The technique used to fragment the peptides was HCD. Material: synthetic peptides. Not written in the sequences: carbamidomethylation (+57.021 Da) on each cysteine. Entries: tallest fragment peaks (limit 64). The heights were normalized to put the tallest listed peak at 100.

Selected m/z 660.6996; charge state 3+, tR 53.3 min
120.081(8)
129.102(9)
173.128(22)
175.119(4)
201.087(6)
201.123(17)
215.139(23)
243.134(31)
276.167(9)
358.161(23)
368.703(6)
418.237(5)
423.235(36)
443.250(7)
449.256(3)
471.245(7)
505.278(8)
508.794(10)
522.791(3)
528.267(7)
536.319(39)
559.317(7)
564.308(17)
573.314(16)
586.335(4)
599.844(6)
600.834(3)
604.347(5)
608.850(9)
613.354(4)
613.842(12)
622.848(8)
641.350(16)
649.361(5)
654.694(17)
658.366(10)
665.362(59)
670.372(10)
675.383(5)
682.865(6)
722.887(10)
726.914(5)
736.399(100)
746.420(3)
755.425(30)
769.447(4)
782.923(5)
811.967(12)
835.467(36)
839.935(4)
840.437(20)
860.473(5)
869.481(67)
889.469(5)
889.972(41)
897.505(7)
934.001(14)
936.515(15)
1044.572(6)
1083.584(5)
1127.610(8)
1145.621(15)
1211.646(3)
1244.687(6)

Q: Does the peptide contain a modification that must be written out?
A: Nope.

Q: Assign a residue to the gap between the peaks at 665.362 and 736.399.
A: Taking the difference yields 71.037, in agreement with alanine (A), residue mass 71.037.

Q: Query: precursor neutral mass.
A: 1979.077 Da. Working: subtract the proton mass 1.00728 from the m/z, then multiply by 3.

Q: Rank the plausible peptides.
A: LEDLGLKQFTVAELFTR [very strong]

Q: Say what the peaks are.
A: 120.081 = imm. F, 173.128 = int(TV-CO), 175.119 = y1, 201.087 = int(AE), 201.123 = int(TV), 215.139 = a2, 243.134 = b2, 276.167 = y2, 358.161 = b3, 368.703 = y6++, 418.237 = y7++, 423.235 = y3, 443.250 = a4, 449.256 = b8++, 471.245 = b4, 505.278 = int(KQFT), 522.791 = b9++, 528.267 = b5, 536.319 = y4, 564.308 = b10-H2O++, 573.314 = b10++, 613.354 = a6, 613.842 = b11-H2O++, 622.848 = b11++, 641.350 = b6, 649.361 = b12-H2O++, 654.694 = precursor-H2O+++, 658.366 = b12++, 665.362 = y5, 670.372 = y11++, 722.887 = b13++, 726.914 = y12++, 736.399 = y6, 746.420 = y13-H2O++, 755.425 = y13++, 769.447 = b7, 811.967 = y14++, 835.467 = y7, 860.473 = y15-H2O++, 869.481 = y15++, 897.505 = b8, 934.001 = y16++, 936.515 = y8, 1044.572 = b9, 1083.584 = y9, 1127.610 = b10-H2O, 1145.621 = b10, 1211.646 = y10, 1244.687 = b11

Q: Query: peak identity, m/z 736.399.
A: m/z 736.399, ion y6, the last 6 residues (AELFTR), charge 1+.

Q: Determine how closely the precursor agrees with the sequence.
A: Theory gives m/z 660.6982; the error is then +2.1 ppm.

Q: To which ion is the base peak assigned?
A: The identity of the m/z 736.399 peak is y6: the last 6 residues (AELFTR), charge 1+.

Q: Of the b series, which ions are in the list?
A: b2, b3, b4, b5, b6, b7, b8, b9, b10, b11, b12 and b13.